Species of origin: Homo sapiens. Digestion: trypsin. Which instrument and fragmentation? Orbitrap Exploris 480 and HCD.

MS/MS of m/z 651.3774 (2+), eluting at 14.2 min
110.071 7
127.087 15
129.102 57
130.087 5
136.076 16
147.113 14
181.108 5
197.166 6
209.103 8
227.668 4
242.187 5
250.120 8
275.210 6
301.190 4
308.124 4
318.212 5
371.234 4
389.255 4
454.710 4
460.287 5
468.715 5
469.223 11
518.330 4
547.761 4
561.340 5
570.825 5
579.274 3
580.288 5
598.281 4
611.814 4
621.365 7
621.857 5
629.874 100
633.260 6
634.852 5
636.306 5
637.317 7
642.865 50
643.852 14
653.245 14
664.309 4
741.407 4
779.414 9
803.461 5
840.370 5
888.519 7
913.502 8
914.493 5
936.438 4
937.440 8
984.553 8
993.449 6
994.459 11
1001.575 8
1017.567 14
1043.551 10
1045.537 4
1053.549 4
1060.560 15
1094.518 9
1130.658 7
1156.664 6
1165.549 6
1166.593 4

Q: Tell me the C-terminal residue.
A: K, that is, lysine.

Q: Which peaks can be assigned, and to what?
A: y1 = 147.113, y2 = 318.212, y3 = 389.255, y4 = 460.287, y5 = 561.340, y7 = 803.461, y9 = 1060.560, b2 = 242.187, b3 = 371.234, b6 = 741.407, b8 = 913.502, b9 = 984.553, y1-H2O = 129.102, y1-NH3 = 130.087, y2-NH3 = 301.190, y8-NH3 = 914.493, y9-NH3 = 1043.551, p-NH3 2+ = 642.865

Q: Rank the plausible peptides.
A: KIEQELTAAK[+43.0058]K [highly likely]

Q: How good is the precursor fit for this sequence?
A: That is an error of +4.0 ppm, since the calculated m/z is 651.3748.

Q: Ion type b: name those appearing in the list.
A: b2, b3, b6, b8 and b9.

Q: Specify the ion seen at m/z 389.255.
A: m/z 389.255 is identified as y3, representing the last 3 residues (AKK), charge 1+.